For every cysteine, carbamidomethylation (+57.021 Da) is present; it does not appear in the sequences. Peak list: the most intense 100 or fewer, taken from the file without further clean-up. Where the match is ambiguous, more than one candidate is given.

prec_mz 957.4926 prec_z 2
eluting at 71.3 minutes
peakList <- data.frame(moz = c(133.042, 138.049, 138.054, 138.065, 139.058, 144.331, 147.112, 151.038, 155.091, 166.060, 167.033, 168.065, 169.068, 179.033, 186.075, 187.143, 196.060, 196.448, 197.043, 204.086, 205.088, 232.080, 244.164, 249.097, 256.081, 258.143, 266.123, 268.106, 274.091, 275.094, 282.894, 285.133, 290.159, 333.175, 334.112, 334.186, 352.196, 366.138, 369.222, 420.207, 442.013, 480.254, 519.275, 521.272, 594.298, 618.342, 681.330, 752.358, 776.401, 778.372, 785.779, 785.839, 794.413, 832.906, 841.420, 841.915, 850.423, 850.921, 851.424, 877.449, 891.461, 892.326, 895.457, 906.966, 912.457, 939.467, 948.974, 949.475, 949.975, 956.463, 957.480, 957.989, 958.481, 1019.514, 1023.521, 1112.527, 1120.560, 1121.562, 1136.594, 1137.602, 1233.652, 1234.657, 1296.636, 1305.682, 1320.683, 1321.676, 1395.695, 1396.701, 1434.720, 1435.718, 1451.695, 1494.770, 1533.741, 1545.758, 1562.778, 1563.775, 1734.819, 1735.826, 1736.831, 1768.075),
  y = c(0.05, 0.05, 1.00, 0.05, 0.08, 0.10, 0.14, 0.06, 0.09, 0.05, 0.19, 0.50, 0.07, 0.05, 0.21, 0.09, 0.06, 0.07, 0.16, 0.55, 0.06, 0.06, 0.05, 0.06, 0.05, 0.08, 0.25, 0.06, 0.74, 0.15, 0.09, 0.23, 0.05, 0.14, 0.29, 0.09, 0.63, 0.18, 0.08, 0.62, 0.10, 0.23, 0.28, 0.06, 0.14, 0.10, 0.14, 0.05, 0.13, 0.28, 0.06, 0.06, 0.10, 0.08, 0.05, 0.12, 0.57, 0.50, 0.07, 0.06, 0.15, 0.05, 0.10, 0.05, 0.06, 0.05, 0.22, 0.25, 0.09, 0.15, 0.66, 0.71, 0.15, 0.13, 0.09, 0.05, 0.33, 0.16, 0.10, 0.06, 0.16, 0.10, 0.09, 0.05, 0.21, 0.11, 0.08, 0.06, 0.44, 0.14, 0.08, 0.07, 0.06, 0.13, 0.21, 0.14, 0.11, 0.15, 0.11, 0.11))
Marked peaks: {"133.042": "imm(C(cam))", "147.112": "y1", "187.143": "a2", "258.143": "y2-H2O", "266.123": "internal-HQ", "333.175": "y3", "334.186": "b3-H2O", "352.196": "b3", "420.207": "y4", "480.254": "b4", "519.275": "y5", "594.298": "b5", "618.342": "y6", "681.330": "b6", "776.401": "b7-H2O", "778.372": "y7", "794.413": "b7", "841.420": "y15-H2O^2+", "841.915": "y15-NH3^2+", "850.423": "y15^2+", "850.921": "y15^2+ 13C", "851.424": "y15^2+ 13C2", "877.449": "b8-H2O", "891.461": "y8", "895.457": "b8", "906.966": "y16^2+", "948.974": "parent-NH3^2+", "949.475": "parent-NH3^2+ 13C", "949.975": "parent-NH3^2+ 13C2", "957.480": "parent^2+", "957.989": "parent^2+ 13C", "1019.514": "y9", "1023.521": "b9", "1120.560": "y10", "1121.562": "y10 13C", "1136.594": "b10", "1137.602": "b10 13C", "1233.652": "y11", "1234.657": "y11 13C", "1296.636": "b11", "1320.683": "y12", "1321.676": "y12 13C", "1395.695": "b12", "1396.701": "b12 13C", "1434.720": "y13", "1435.718": "y13 13C", "1494.770": "b13", "1545.758": "y14-NH3", "1562.778": "y14", "1563.775": "y14 13C"}
Best hit: TLHQNSITQLCVVSGEK
Conf.: confident, 99%
PTMs: only the fixed ones
Calculated monoisotopic mass: 1912.9677 Da
Mass error: +1.6 ppm
Species: Sparus aurata
Neutral mass: 1912.971 Da

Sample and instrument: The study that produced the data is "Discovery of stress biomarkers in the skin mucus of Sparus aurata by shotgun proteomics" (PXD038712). In terms of species, the sample is from Sparus aurata. Conditions of this sample: material: skin mucus; treatment: hypoxia. The digestion used trypsin. Instrument = Q Exactive.